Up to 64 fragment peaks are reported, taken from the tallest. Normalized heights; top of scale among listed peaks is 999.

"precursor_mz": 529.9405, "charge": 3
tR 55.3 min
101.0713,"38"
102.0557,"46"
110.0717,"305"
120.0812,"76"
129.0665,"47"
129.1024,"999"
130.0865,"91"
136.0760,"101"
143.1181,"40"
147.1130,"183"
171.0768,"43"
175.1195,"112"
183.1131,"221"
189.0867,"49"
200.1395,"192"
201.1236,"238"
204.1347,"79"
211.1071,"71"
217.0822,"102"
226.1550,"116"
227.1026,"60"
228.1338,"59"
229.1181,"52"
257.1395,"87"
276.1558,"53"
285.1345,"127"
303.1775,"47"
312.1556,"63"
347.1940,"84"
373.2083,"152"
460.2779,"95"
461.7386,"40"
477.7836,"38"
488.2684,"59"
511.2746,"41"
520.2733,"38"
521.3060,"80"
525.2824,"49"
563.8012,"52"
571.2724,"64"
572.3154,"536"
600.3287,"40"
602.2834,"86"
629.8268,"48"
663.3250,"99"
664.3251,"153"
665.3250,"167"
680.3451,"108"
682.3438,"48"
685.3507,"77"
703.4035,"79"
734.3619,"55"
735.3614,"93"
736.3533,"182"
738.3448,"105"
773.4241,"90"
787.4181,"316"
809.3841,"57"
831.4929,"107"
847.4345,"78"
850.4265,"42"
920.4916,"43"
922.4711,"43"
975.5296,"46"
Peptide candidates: {"EVTDPAKC(cam)NLLAEK": 0.99}
Modified residues: carbamidomethylation on C8
Precursor error: +1.4 ppm
Intensity explained: 40%
Bonds covered: 9 of 13
Taxon: Mus musculus
Residues whose order the peaks leave open: E1-V2, P5-A6, C8-L10
Fragment annotation: {"y1-H2O": 129.10, "y10++": 572.32, "a2": 201.12, "y1": 147.11, "y12++": 680.35, "y4": 460.28, "y1-NH3": 130.09, "y3": 347.19, "y7": 847.43, "b2-H2O": 211.11, "b3-H2O": 312.16, "y8++": 488.27, "y2": 276.16, "b2": 229.12, "y10-NH3++": 563.80, "y11++": 629.83, "a1": 102.06, "y8": 975.53}
Further peaks fit a co-eluting peptide: HFVGMLPEK [z=2] - b2 285.13, y3 373.21, b6 685.35, y7 773.42, y8 920.49

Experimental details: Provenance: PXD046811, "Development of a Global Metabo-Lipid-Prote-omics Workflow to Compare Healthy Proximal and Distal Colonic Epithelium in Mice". The sample was taken from Mus musculus. Experimental condition: genotype: wild type; health: healthy. The peptides result from digestion with trypsin. Recorded with HCD fragmentation (instrument: Q Exactive HF-X).